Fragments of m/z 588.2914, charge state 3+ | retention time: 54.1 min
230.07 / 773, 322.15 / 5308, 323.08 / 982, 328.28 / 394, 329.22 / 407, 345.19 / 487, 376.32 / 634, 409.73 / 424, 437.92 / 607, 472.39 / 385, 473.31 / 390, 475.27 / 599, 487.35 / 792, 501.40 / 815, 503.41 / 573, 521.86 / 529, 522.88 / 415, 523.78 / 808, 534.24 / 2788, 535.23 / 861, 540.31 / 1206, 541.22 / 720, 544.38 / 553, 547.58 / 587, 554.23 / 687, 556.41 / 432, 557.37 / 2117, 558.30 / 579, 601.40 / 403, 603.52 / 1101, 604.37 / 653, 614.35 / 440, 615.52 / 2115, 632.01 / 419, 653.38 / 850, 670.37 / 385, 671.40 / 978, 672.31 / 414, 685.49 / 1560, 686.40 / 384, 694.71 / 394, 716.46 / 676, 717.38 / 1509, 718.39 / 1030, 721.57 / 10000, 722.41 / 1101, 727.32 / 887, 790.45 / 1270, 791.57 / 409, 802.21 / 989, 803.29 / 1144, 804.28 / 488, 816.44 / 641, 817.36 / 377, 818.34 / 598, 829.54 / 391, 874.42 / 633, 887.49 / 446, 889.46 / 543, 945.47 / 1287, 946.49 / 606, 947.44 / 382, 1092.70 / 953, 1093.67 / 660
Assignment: (+229.16)-VGDSEVEFHPDFR
Est. probability: 0.99
Not ruled out: none
Formula: C76[13C]4H116N19[15N]O25
Precursor error: -0.1 ppm
Explained intensity: 52%
Cleavages seen: 8 of 12
Peaks accounted for: y2 = 322.15 | y4 = 534.24 | y5 = 671.40 | y6 = 818.34 | y6^2 = 409.73 | y8^2 = 523.78 | y10^2 = 632.01 | b1 = 329.22 | b3 = 501.40 | b5 = 717.38 | b6 = 816.44 | b7 = 945.47 | b8 = 1092.70 | b9^2 = 615.52 | b11^2 = 721.57 | y5-H2O = 653.38 | y4 13C = 535.23 | y5 13C = 672.31 | b6 13C = 817.36 | b7 13C = 946.49 | b8 13C = 1093.67

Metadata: In terms of species, the sample is from Pelagomonas calceolata. Conditions of this sample: strain: CCMP1756; material: cells; medium: Aquil synthetic seawater; mixed conditions: iron replete, deplete and resupply at high and low light, day and night, plus pooled reference; fraction: 10. Proteins were cut into peptides with trypsin. Instrument: LTQ Orbitrap Velos; fragmentation: CID. The fragment scans are low resolution (about ±0.5 m/z).